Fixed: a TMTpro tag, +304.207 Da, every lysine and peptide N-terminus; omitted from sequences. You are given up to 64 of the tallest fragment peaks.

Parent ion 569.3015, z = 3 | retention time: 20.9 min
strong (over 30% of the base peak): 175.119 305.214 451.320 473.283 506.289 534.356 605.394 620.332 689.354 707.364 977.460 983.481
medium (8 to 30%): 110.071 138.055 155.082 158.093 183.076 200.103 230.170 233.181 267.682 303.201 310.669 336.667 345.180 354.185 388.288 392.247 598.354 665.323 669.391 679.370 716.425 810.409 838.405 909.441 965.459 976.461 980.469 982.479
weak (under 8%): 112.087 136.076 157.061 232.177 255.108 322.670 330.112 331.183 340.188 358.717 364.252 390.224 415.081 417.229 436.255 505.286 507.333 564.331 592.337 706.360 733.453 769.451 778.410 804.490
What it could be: {"SNNSMAQAM(+15.99)K": "99%"}
Mods: oxidation on M9
Monoisotopic mass: 1704.8784 Da
Cleavages seen: 9 of 9
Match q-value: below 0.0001
From protein: Charged multivesicular body protein 2a (CHMP2A, O43633)
Location: 95-104
Measured neutral mass: 1704.883 Da
Marked peaks:
mz,ion
305.214,intact tag
364.252,a1
392.247,b1
451.320,y1
506.289,b2
534.356,y2-CH4SO
592.337,a3
598.354,y2
605.394,y3-CH4SO
620.332,b3
669.391,y3
679.370,a4
689.354,b4-H2O
707.364,b4
733.453,y4-CH4SO
804.490,y5-CH4SO
810.409,a5
838.405,b5
909.441,b6

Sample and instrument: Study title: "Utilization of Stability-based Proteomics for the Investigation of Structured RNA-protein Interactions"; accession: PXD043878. organism=Homo sapiens. Recorded for this sample: strain: LNCaP; material: nuclear lysate. The protease used was trypsin. Instrument: Orbitrap Exploris 480; fragmentation: HCD.